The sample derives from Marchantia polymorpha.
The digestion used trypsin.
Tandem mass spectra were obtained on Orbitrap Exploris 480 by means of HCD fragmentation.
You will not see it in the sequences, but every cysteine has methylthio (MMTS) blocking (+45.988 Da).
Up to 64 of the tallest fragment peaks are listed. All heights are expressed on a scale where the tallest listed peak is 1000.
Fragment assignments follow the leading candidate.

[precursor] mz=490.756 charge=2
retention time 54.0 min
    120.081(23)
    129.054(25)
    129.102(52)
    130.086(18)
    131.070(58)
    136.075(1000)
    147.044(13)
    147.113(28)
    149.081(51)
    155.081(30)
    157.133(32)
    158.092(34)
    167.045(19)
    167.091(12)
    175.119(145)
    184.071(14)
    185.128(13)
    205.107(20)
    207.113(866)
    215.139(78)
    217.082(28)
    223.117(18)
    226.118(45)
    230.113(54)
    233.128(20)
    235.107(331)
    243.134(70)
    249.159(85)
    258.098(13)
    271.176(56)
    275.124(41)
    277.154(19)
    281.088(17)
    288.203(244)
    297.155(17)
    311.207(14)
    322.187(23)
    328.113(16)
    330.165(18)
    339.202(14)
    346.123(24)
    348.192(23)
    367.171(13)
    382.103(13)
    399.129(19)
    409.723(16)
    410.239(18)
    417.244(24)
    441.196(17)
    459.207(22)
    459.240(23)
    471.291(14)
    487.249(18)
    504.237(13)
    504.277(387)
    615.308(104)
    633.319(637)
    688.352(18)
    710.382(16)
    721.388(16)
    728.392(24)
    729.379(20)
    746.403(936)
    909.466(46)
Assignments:
175.119	y1 +R
288.203	y2 +I
417.244	y3 +E
504.277	y4 +S
633.319	y5 +E
746.403	y6 +L
909.466	y7 +Y
235.107	b2 +AY
348.192	b3 +L
158.092	y1-NH3
271.176	y2-NH3
487.249	y4-NH3
615.308	y5-H2O
728.392	y6-H2O
729.379	y6-NH3
207.113	a2
215.139	internal LE-CO
217.082	internal ES
243.134	internal LE
249.159	internal YL-CO
277.154	internal YL
328.113	internal ESE-H2O
330.165	internal LES
346.123	internal ESE
459.207	internal LESE
136.075	imm Y
Ranking:
  AYLESEIR - very strong
Modifications: none | Explained intensity: 86% | Cleavages seen: 7 of 7 | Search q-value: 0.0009 | Specificity: one end was not made by the enzyme | Residues whose order the peaks leave open: none